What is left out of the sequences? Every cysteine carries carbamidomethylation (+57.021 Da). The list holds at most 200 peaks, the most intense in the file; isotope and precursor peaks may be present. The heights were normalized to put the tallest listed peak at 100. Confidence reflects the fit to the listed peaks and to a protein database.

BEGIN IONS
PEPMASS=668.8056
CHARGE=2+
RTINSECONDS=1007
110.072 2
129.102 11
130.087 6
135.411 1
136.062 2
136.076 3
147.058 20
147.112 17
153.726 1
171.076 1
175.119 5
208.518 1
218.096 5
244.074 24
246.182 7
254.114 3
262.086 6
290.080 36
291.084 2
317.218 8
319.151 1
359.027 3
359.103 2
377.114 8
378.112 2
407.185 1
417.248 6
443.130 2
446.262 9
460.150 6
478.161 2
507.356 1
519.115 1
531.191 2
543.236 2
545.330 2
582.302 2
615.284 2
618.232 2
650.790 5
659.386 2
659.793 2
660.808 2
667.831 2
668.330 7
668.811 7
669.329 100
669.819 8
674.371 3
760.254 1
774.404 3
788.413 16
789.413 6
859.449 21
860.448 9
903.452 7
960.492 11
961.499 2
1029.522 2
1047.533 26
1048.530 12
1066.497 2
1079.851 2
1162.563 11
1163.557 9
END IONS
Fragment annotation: y1 at 147.112 | y2 at 246.182 | y3 at 317.218 | y4 at 446.262 | y5 at 545.330 | y6 at 674.371 | y7 at 788.413 | y8 at 859.449 | y9 at 960.492 | y10 at 1047.533 | y11 at 1162.563 | b2 at 290.080 | b3 at 377.114 | b4 at 478.161 | y1-H2O at 129.102 | y1-NH3 at 130.087 | y10-H2O at 1029.522 | b3-H2O at 359.103 | b4-H2O at 460.150 | b5-H2O at 531.191 | a1 at 147.058 | a2 at 262.086 | p-H2O^2 at 659.793 | p^2 at 668.811 | b2 isotope at 291.084 | y7 isotope at 789.413 | y8 isotope at 860.448 | y9 isotope at 961.499 | y10 isotope at 1048.530 | y11 isotope at 1163.557
Possible identities:
1. (carb)-MDSTANEVEAVK (high, 99%)
Mods: carbamylation on the N-terminus | Theoretical neutral mass: 1335.5976 Da | Precursor error: -0.7 ppm | Matched intensity: 57% | Bonds covered: 11 of 11 | From protein: Protein disulfide-isomerase (P4HB, P07237) | Position in protein: 425-436 | Species: Homo sapiens | Stretches of unproven order: none

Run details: Sample organism: Homo sapiens. Sample details: run type: fraction series; strain: MHCC97H; material: cells; health: hepatocellular carcinoma; method: Q Exactive, data-dependent LC-MS/MS; fraction: fraction 13. Fragmentation mode: HCD.